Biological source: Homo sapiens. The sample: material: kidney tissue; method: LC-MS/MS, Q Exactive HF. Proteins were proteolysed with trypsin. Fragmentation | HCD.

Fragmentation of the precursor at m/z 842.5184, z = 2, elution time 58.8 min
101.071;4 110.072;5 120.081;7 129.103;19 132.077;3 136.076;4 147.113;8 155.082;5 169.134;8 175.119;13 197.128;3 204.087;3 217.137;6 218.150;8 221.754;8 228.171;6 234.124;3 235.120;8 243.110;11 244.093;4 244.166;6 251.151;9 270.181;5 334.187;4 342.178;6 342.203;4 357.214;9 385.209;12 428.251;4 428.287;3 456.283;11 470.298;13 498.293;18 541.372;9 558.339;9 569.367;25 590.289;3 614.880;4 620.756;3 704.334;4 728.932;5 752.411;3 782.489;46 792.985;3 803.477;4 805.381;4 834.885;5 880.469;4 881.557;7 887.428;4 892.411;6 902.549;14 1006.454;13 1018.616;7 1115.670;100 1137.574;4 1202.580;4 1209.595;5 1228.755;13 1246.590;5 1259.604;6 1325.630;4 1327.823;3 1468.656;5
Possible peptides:
  VKEVLPHVPLGVIQR [firm, 99%]
Molecular formula: C78H134N22O19 | Theoretical neutral mass: 1683.0196 Da | Share of listed intensity explained: 61% | Cleavages seen: 9 of 14 | Protein's organism: Homo sapiens
Identified fragments: 101.071 -> imm. Q; 110.072 -> imm. H; 169.134 -> internal VP-CO; 175.119 -> y1; 197.128 -> internal VP; 228.171 -> b2; 235.120 -> internal PH; 270.181 -> internal LGV; 334.187 -> internal PHV; 342.203 -> internal EVL; 357.214 -> b3; 428.287 -> a4; 456.283 -> b4; 470.298 -> internal KEVL; 541.372 -> a5; 558.339 -> y10^2; 569.367 -> b5; 614.880 -> y11^2; 728.932 -> y13^2; 782.489 -> y7; 792.985 -> y14^2; 803.477 -> b7; 881.557 -> y8; 902.549 -> b8; 1018.616 -> y9; 1115.670 -> y10; 1228.755 -> y11; 1327.823 -> y12